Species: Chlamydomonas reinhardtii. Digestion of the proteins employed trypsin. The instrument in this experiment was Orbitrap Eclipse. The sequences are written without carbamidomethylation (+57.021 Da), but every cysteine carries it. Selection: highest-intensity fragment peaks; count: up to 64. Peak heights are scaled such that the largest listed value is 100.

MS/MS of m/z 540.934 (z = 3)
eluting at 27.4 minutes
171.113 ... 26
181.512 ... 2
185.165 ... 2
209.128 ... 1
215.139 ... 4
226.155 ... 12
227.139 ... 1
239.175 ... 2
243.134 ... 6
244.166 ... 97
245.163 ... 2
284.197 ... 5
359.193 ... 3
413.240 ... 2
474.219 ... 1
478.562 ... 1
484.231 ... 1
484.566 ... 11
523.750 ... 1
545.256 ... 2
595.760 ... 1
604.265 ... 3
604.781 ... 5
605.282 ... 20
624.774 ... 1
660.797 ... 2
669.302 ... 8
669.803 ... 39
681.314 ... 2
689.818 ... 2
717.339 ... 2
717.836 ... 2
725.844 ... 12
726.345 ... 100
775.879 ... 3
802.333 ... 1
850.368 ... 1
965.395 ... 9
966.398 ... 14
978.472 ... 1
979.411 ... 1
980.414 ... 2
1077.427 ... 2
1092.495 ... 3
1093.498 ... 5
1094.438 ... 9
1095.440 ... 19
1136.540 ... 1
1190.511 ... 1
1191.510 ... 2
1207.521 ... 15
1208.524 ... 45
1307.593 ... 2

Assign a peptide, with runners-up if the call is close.
1. AVIEYRENTADDPK (confidence 0.99)

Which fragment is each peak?
244.166 (y(2)) | 359.193 (y(3)) | 474.219 (y(4)) | 545.256 (y(5)) | 604.781 (y(10)++) | 669.302 (y(11)++) | 725.844 (y(12)++) | 484.231 (y(12)+++) | 171.113 (b(2)) | 284.197 (b(3)) | 413.240 (b(4)) | 226.155 (y(2)-H2O) | 227.139 (y(2)-NH3)